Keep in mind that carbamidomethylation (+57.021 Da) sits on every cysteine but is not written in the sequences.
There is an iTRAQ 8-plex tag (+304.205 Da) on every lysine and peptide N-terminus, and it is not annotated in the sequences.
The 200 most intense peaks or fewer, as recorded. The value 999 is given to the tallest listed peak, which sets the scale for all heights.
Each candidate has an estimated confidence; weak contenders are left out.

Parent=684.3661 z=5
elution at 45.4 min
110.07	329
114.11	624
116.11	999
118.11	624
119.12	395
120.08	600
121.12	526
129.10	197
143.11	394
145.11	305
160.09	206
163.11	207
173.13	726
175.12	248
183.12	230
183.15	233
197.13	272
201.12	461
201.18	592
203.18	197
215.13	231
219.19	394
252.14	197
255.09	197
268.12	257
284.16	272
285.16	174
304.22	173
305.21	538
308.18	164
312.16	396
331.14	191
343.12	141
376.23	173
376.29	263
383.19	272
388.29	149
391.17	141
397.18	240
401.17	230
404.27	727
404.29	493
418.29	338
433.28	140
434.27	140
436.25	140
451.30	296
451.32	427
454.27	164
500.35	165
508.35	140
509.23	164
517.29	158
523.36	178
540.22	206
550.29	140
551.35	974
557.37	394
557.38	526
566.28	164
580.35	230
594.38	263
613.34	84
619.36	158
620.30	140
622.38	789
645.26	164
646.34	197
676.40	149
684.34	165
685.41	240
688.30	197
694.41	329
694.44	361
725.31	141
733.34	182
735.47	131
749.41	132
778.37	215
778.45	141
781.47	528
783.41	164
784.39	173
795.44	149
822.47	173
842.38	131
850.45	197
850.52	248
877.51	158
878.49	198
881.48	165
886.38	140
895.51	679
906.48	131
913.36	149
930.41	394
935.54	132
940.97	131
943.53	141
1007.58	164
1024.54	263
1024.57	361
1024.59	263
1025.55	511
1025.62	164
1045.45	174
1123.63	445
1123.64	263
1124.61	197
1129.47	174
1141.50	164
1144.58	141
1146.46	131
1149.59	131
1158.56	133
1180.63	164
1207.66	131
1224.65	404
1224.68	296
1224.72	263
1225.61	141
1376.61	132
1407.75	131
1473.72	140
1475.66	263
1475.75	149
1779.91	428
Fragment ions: immonium H = 110.07; reporter ion = 114.11; reporter ion = 116.11; reporter ion = 118.11; reporter ion = 119.12; y1 = 175.12; a1 = 376.29; int. PSTD = 401.17; b1 = 404.29; y4 = 500.35; a2 = 523.36; b2 = 551.35; y5 = 557.38; a3 = 594.38; b3 = 622.38; y6 = 694.44; b4 = 735.47; y7 = 781.47; y8-H2O = 877.51; y8-NH3 = 878.49; y8 = 895.51; b14 2+ = 940.97; y9 = 1024.57; y10 = 1123.63; y11-NH3 = 1207.66; y11 = 1224.68; y13-NH3 = 1407.75; b13 = 1779.91
What it could be:
  VFALDQNMRPSTDTLTVTVENSHGLLVR: 90%
Mods: only the fixed ones; Formula: C141[13C]7H245N42[15N]O47S; Monoisotopic mass: 3416.8029 Da; Mass error: -2.6 ppm; Matched intensity: 32%; Bond coverage: 15 of 27; Species: Felis catus; Order not fixed by the main ion series: D5-D13, L15-V17, L25-V27

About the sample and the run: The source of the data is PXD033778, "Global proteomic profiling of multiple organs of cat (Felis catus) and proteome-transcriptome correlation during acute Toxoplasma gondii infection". Organism: Felis catus. Recorded for this sample: time: 7 days post-infection. The protein sample was treated with trypsin for digestion. Tandem mass spectra were obtained on TripleTOF 5600.